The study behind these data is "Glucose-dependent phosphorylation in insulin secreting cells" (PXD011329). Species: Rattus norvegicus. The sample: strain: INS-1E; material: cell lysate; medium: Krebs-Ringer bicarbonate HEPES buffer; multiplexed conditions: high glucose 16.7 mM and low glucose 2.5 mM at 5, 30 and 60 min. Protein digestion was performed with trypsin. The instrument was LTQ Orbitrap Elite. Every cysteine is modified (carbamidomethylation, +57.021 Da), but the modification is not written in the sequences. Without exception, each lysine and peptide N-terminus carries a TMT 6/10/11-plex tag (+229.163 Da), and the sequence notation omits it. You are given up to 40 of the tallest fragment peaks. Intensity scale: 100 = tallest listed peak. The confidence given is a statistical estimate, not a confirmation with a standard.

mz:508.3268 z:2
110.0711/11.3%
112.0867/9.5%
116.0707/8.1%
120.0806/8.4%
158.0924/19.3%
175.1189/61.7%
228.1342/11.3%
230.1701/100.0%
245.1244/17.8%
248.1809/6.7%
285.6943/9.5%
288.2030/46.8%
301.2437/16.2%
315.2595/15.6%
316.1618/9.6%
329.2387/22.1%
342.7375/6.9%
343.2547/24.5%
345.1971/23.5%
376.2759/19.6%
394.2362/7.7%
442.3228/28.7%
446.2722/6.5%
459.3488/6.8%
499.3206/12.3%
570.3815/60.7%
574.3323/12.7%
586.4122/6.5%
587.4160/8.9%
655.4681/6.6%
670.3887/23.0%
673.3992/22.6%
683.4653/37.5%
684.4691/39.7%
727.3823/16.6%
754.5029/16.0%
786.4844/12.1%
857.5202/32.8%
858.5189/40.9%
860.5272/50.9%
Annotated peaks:
175.1189 y1
446.2722 y4
574.3323 y5
673.3992 y6
343.2547 b1
442.3228 b2
570.3815 b3
683.4653 b4
754.5029 b5
158.0924 y1-NH3
245.1244 y2-NH3
316.1618 y3-NH3
315.2595 a1
655.4681 a4
499.3206 parent-H2O++
112.0867 R-NH3 immonium
230.1701 whole tag
Matches:
#1 LVQIASR: high, 99%
Elemental formula: C42[13C]4H83N12[15N]O12 | Theoretical neutral mass: 1014.6389 Da | Intensity explained: 51% | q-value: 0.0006 | Residues whose order the peaks leave open: none